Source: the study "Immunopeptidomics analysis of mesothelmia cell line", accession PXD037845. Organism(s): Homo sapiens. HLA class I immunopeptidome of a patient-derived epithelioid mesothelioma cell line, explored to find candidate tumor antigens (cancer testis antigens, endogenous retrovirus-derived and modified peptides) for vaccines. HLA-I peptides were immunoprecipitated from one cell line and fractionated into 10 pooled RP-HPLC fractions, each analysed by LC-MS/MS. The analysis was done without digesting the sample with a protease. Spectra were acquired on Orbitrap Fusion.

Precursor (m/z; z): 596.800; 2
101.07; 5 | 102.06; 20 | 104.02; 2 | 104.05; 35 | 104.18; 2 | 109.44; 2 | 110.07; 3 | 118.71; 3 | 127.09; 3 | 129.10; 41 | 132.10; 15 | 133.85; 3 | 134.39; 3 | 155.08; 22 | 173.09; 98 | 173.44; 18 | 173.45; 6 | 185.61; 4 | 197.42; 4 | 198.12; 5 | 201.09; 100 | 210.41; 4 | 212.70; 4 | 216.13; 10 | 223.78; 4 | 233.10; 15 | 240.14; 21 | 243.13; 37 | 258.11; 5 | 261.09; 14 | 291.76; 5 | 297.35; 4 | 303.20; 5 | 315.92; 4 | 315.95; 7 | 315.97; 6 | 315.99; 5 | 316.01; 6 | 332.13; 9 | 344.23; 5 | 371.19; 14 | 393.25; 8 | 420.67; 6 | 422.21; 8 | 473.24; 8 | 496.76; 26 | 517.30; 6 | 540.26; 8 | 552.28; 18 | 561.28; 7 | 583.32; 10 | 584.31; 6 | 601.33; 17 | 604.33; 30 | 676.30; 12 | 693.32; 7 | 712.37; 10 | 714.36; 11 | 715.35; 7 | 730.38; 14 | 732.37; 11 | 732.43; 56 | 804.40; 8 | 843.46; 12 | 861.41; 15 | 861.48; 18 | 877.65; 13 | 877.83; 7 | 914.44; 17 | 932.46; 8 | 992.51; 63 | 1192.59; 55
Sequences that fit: {"AEMEKSKQEL": "99%"}
PTMs: none | Molecular formula: C49H85N13O19S | Explained intensity: 68% | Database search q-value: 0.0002 | Neutral mass: 1191.585 Da
Peak identities: 101.07 [imm Q], 102.06 [imm E], 104.05 [imm M], 132.10 [y1], 173.09 [a2], 198.12 [internal KS-H2O], 201.09 [b2], 216.13 [internal KS], 233.10 [internal EM-CO], 243.13 [y2-H2O], 258.11 [internal QE], 261.09 [internal EM], 332.13 [b3], 344.23 [internal KSK], 371.19 [y3-H2O], 473.24 [internal SKQE], 496.76 [y8^2], 517.30 [y4], 552.28 [y9-H2O^2], 561.28 [y9^2], 604.33 [y5], 676.30 [b6], 732.43 [y6], 804.40 [b7], 843.46 [y7-H2O], 861.48 [y7], 914.44 [b8-H2O], 932.46 [b8], 992.51 [y8], 1192.59 [prec]